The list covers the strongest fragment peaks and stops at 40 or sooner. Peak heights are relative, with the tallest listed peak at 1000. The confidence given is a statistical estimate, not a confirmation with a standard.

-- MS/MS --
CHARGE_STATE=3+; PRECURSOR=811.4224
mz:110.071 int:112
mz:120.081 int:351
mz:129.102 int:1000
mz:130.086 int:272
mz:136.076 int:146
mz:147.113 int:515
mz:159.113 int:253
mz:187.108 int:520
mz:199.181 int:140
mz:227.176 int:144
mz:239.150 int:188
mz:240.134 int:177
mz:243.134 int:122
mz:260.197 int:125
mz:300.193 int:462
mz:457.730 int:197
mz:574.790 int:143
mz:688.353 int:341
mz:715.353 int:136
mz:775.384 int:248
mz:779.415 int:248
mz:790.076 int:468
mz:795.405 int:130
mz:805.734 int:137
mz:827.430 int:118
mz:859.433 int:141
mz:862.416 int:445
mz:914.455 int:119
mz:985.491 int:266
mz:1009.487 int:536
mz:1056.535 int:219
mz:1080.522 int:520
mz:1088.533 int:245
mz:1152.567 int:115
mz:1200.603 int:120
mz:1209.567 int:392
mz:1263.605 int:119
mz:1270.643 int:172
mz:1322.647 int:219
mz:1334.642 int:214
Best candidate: EALLAEMGVAVREDGGTVGVFSPK (low, 50%); or VLSKEFHLNESGDPSSKSTEIK (very low, 10%)
The evidence is split between these peptides.
Measured neutral mass: 2431.245 Da
Identified fragments (first sequence): 120.08 (F immonium); 129.10 (y(1)-H2O); 130.09 (y(1)-NH3); 147.11 (y(1)); 805.73 (parent-NH3(3+)); 914.46 (b(9)); 985.49 (b(10))

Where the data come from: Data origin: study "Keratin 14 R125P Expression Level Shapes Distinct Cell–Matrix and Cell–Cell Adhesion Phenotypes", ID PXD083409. Sample origin: Homo sapiens. Sample details: material: integrin adhesion complexes from keratinocytes; time: 72 h culture; extract: DTBP-crosslinked integrin adhesion complex isolation, in-gel trypsin digestion. Proteolysis was carried out with trypsin. Acquisition instrument: Q Exactive HF.